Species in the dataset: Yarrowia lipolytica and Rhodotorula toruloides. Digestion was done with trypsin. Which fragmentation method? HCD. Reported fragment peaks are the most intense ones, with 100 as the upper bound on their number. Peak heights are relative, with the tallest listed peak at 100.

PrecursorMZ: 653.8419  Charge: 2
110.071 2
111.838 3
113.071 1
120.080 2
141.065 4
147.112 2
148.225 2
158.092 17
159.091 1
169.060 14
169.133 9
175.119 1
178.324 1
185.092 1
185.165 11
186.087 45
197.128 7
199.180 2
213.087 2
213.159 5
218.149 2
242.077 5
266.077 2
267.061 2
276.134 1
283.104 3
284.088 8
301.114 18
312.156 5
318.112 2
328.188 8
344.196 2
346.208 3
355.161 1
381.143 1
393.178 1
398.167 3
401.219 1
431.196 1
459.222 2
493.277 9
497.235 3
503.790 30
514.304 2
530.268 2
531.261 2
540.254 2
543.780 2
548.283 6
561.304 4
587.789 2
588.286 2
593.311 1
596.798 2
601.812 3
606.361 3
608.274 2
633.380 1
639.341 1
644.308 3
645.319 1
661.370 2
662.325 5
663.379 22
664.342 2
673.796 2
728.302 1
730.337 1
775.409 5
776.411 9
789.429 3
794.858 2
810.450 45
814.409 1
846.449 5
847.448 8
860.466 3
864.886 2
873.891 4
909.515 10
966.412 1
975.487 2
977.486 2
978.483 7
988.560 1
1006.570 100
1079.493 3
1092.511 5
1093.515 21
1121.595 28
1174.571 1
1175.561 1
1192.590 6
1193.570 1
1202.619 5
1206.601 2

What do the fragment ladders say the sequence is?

The precursor appears at m/z 653.8419 with charge 2+; its neutral mass is 1305.669 Da.

The y series is read from the C-terminus and starts from water plus a proton (19.018):
y1 147.112: +128.094 = K
y2 218.149: +71.037 = A
y3 346.208: +128.059 = Q
y4 493.277: +147.069 = F
y5 606.361: +113.084 = L/I
y6 663.379: +57.018 = G
y7 810.450: +147.071 = F
y8 909.515: +99.065 = V
y9 1006.570: +97.055 = P
y10 1121.595: +115.025 = D
End of the y ladder to MH+: 185.08 = a gap, perhaps A + N, or G + Q

b series, read from the N-terminus, starting from a proton (1.007):
b2 186.087: +185.080 = a gap, perhaps A + N, or G + Q
b3 301.114: +115.027 = D
b4 398.167: +97.053 = P
b5 497.235: +99.068 = V
b6 644.308: +147.073 = F
b8 814.409: +170.101 = a gap, perhaps A + V, or G + L/I

The steps fix [185.080]DPVFGLFQAK, where a mass stands for residues that they leave open. Each L may be isoleucine.

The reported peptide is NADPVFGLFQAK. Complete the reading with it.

The gap of 185.080 is NA, calculated 185.080.
Peptide mass: 1305.672 Da (calculated).

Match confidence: very high, 99%
Assignments: imm(F) (120.080), y1 (147.112), a2 (158.092), b2-NH3 (169.060), int PV-CO (169.133), int DP-CO (185.092), b2 (186.087), int PV (197.128), int DP (213.087), y2 (218.149), int FQ (276.134), b3-H2O (283.104), b3-NH3 (284.088), b3 (301.114), int DPV (312.156), int PVF (344.196), y3 (346.208), b4-NH3 (381.143), b4 (398.167), int PVFG (401.219), int DPVF (459.222), y4 (493.277), b5 (497.235), y9^2 (503.790), int PVFGL (514.304), y10^2 (561.304), y5 (606.361), b6 (644.308), int PVFGLF (661.370), y6 (663.379), y7 (810.450), b8 (814.409), y8 (909.515), y9 (1006.570), y10 (1121.595)